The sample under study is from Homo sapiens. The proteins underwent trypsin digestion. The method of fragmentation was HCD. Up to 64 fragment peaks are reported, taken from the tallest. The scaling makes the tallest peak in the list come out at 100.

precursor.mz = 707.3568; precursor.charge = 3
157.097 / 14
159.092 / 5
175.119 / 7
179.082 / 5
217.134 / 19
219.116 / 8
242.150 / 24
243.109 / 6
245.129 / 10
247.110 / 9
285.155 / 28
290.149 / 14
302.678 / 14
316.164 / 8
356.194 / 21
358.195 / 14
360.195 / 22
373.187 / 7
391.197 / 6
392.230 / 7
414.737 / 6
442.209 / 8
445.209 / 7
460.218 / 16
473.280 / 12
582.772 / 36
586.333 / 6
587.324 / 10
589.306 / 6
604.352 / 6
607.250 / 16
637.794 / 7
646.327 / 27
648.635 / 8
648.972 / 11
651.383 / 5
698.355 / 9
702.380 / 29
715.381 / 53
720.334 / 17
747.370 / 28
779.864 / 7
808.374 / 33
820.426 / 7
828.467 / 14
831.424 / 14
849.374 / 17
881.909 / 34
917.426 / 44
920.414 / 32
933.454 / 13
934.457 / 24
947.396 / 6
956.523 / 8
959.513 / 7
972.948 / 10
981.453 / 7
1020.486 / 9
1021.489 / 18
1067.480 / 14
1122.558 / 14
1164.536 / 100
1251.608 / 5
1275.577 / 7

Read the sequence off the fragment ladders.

Precursor m/z 707.3568, charge 3+, neutral mass 2119.049 Da.

y ladder from the C-terminus, baseline water + proton = 19.018:
y 607.250: +588.232 = an unresolved gap
y 720.334: +113.084 = L/I
y 849.374: +129.040 = E
y 920.414: +71.040 = A
y 1067.480: +147.066 = F
y 1164.536: +97.056 = P
Delta mass, final y ion to intact peptide (MH+): 955.52 = an unresolved gap

b ions read from the N-terminal end; the starting point is a proton (1.007):
b2 247.110: +246.103 = a gap consistent with M(+15.99) + V
b3 360.195: +113.085 = L/I
b4 473.280: +113.085 = L/I
b5 587.324: +114.044 = N
b6 715.381: +128.057 = Q
b7 828.467: +113.086 = L/I
b8 956.523: +128.056 = Q

From these steps alone: <246.103>LLNQLQPFAEL<588.232>. Read L as L or I.

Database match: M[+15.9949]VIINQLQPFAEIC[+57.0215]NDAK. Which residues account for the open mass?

246.103: M[+15.9949]V, 246.104 by calculation
588.232: C[+57.0215]NDAK, 588.233 by calculation
Its calculated mass is 2119.044 Da, and the precursor gives 2119.049.

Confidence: confident, 99%
Explained peaks: y5+ = 607.25, y6+ = 720.33, y7+ = 849.37, y8+ = 920.41, y9+ = 1067.48, y10+ = 1164.54, y10++ = 582.77, b2+ = 247.11, b3+ = 360.20, b4+ = 473.28, b5+ = 587.32, b6+ = 715.38, b7+ = 828.47, b8+ = 956.52, y11-NH3+ = 1275.58, y11-H2O++ = 637.79, b6-CH4SO+ = 651.38, b6-NH3+ = 698.36, a2+ = 219.12, PFA internal = 316.16, INQ internal = 356.19, QPF internal = 373.19, PFAE internal = 445.21